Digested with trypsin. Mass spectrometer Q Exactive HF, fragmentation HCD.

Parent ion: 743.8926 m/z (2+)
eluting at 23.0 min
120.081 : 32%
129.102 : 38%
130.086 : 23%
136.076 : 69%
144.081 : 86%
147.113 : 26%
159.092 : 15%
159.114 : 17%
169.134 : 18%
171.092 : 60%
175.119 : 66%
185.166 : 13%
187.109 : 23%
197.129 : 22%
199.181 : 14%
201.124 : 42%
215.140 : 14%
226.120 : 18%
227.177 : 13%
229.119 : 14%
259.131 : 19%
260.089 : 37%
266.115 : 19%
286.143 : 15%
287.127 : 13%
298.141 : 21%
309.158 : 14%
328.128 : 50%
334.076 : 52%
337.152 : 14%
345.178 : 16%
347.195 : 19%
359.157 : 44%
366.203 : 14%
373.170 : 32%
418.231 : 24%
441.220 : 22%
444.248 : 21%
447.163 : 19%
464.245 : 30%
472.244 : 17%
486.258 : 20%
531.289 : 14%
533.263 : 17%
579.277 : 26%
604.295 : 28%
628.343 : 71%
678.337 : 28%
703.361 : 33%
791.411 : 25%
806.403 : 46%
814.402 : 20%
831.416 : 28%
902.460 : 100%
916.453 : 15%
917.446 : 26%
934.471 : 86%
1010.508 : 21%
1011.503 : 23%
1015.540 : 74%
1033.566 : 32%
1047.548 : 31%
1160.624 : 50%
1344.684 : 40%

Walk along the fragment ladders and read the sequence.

For precursor m/z 743.8926 and charge 2+: neutral mass 1485.771 Da.

y ions in order from the C-terminus, measured from water plus a proton (19.018):
y1 147.113: +128.095 = K
y3 347.195: +200.082 = a gap (could be A + E, in either order)
y4 418.231: +71.036 = A
y5 533.263: +115.032 = D
y6 604.295: +71.032 = A
y7 703.361: +99.066 = V
y8 831.416: +128.055 = Q
y9 902.460: +71.044 = A
y10 1015.540: +113.080 = L/I
What is left from the last y ion to MH+: 471.24 = an unresolved gap

The b ions, taken from the N-terminus, build up from a proton (1.007):
b2 187.109: +186.102 = a gap (could be S + V, in either order)
b4 359.157: +172.048 = a gap (could be D + G, in either order)
b5 472.244: +113.087 = L/I

Partial sequence: <186.102><172.048>LLAQVADA<200.082>K. L = Leu or Ile.

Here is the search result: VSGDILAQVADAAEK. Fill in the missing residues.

186.102 Da is VS, whose residues add up to 186.100.
172.048 Da is GD, whose residues add up to 172.048.
200.082 Da is AE, whose residues add up to 200.080.
The whole peptide comes to 1485.767 Da, against 1485.771 measured.

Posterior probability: 99%
Peak identities: 147.113 is y1, 347.195 is y3, 418.231 is y4, 533.263 is y5, 604.295 is y6, 703.361 is y7, 831.416 is y8, 902.460 is y9, 1015.540 is y10, 187.109 is b2, 359.157 is b4, 472.244 is b5, 129.102 is y1-H2O, 130.086 is y1-NH3, 259.131 is y2-NH3, 814.402 is y8-NH3, 226.120 is b3-H2O, 159.114 is a2, 444.248 is a5, 260.089 is internal SGD, 286.143 is internal GDI, 373.170 is internal SGDI